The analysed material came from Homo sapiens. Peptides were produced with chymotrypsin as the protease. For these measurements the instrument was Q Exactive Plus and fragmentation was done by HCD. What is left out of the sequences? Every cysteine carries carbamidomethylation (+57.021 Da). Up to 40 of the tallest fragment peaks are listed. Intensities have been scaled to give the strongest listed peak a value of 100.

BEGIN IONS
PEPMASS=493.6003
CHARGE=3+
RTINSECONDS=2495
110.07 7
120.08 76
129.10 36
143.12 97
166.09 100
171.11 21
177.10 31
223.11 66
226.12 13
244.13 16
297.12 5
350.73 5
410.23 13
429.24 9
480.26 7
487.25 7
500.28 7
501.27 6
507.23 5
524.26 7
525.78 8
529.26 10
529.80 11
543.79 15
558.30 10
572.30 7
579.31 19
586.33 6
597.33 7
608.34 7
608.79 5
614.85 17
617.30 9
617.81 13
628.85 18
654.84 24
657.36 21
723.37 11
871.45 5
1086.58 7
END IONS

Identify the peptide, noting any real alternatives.
GIDKDKVDKSAVGF, 99%

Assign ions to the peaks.
m/z 166.09: y1
m/z 143.12: a2
m/z 120.08: Imm-F
m/z 223.11: y2
m/z 654.84: y12 2+
m/z 171.11: b2
m/z 657.36: b6
m/z 579.31: b11 2+
m/z 628.85: b12 2+
m/z 244.13: int DK
m/z 543.79: b10 2+
m/z 723.37: y7
m/z 529.26: b5
m/z 608.34: y6
m/z 500.28: b9 2+
m/z 487.25: int DKDK
m/z 1086.58: b10
m/z 597.33: y11 2+
m/z 501.27: a5
m/z 871.45: b8